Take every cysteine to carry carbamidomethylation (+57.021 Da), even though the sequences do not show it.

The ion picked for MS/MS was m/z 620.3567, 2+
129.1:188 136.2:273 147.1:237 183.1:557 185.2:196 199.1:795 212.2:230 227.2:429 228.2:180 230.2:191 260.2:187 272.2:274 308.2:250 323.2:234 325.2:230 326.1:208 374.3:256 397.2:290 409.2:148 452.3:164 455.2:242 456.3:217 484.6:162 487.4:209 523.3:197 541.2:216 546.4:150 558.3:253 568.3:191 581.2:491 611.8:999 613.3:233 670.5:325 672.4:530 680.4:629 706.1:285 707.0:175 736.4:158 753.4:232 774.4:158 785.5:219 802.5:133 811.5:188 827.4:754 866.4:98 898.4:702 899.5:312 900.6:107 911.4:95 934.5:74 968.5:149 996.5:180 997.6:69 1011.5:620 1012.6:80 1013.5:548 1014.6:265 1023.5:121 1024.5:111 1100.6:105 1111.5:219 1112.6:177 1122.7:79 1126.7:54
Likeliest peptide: [+26.0157]-ISNNLNALNIK (0.80)
Measured neutral mass: 1238.699 Da
Fragment assignments:
129.1 188 y1-H2O
136.2 273 none
147.1 237 y1
183.1 557 none
185.2 196 none
199.1 795 a2
212.2 230 none
227.2 429 b2
228.2 180 none
230.2 191 none
260.2 187 y2
272.2 274 none
308.2 250 none
323.2 234 b3-H2O
325.2 230 none
326.1 208 none
374.3 256 y3
397.2 290 none
409.2 148 none
452.3 164 none
455.2 242 b4
456.3 217 none
484.6 162 none
487.4 209 y4
523.3 197 none
541.2 216 none
546.4 150 none
558.3 253 y5
568.3 191 b5
581.2 491 none
611.8 999 p-H2O++
613.3 233 none
670.5 325 none
672.4 530 y6
680.4 629 none
706.1 285 none
707.0 175 none
736.4 158 b7-NH3
753.4 232 b7
774.4 158 none
785.5 219 y7
802.5 133 none
811.5 188 none
827.4 754 none
866.4 98 b8
898.4 702 none
899.5 312 y8
900.6 107 y8 isotope
911.4 95 none
934.5 74 none
968.5 149 none
996.5 180 y9-NH3
997.6 69 y9-NH3 isotope
1011.5 620 none
1012.6 80 none
1013.5 548 y9
1014.6 265 y9 isotope
1023.5 121 none
1024.5 111 none
1100.6 105 y10
1111.5 219 none
1112.6 177 none
1122.7 79 none
1126.7 54 none

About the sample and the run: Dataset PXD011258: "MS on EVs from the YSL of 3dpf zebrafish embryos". The material is from Danio rerio. The proteins were cleaved with trypsin. Fragmentation: HCD; instrument: LTQ Orbitrap. Fragment tolerance: 0.5 m/z.